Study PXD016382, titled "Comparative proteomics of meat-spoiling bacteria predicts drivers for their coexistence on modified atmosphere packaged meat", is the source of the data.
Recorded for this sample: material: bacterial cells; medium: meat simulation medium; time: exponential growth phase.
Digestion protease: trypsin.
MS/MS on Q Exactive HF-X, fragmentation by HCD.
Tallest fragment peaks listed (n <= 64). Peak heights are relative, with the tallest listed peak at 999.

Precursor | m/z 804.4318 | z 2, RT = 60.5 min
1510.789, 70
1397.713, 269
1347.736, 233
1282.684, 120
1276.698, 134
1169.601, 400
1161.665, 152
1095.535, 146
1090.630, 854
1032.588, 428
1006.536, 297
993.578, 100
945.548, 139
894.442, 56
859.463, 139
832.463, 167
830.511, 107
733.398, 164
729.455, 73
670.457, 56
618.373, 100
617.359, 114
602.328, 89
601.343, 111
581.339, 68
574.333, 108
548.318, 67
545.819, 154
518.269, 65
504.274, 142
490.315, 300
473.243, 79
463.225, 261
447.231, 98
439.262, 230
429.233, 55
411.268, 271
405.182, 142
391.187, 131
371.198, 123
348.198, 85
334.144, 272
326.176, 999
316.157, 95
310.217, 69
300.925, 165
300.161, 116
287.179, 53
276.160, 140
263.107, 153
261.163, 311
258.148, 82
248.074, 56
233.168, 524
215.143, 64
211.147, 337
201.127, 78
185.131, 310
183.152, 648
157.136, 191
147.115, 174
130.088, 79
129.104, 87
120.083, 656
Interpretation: PLDIYFNQLLDEK 99%
Modifications: none
Formula: C75H114N16O23
Calculated monoisotopic mass: 1606.8243 Da
Matched intensity: 44%
Cleavages seen: 11 of 12
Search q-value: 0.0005
Peptide ends: one end was not made by the enzyme
Peak labels: 120.083: Imm-F; 129.104: y1-H2O+; 130.088: y1-NH3+; 147.115: y1+; 183.152: a2+; 211.147: b2+; 258.148: y2-H2O+; 276.160: y2+; 326.176: b3+; 391.187: y3+; 411.268: a4+; 439.262: b4+; 504.274: y4+; 574.333: a5+; 602.328: b5+; 617.359: y5+; 859.463: y7+; 1006.536: y8+; 1169.601: y9+; 1282.684: y10+; 1397.713: y11+; 1510.789: y12+